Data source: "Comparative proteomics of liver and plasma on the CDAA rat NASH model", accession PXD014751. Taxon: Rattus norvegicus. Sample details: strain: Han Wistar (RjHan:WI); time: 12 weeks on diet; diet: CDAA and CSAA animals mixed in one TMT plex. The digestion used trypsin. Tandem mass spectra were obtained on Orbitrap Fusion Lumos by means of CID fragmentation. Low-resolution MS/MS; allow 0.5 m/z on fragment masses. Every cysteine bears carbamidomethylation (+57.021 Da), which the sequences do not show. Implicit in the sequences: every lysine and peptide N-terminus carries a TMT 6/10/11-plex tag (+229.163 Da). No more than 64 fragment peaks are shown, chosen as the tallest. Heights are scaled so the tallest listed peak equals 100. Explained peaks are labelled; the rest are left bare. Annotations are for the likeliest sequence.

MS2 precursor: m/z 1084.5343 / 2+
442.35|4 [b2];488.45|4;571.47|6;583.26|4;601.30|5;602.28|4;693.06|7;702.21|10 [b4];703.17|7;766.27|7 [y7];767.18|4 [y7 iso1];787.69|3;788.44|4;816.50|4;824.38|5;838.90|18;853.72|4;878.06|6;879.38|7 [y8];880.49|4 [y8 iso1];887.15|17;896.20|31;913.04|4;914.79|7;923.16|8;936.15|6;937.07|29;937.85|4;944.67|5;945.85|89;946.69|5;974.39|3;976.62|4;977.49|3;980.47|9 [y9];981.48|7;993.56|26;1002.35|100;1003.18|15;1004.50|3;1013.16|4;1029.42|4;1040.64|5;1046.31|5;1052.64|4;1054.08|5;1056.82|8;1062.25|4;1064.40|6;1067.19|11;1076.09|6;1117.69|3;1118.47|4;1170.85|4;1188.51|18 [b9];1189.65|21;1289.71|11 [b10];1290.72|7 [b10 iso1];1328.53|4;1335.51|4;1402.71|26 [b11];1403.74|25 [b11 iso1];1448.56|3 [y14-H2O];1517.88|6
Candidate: IVEMGDENATLDGTDVLF
Certainty: 0.90
Other contenders: none
Calculated monoisotopic mass: 2167.0558 Da; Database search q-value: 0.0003; Neutral mass: 2167.054 Da; Residues the ladder does not order: I1-V2, E3-M4, G5-A9, D12-F18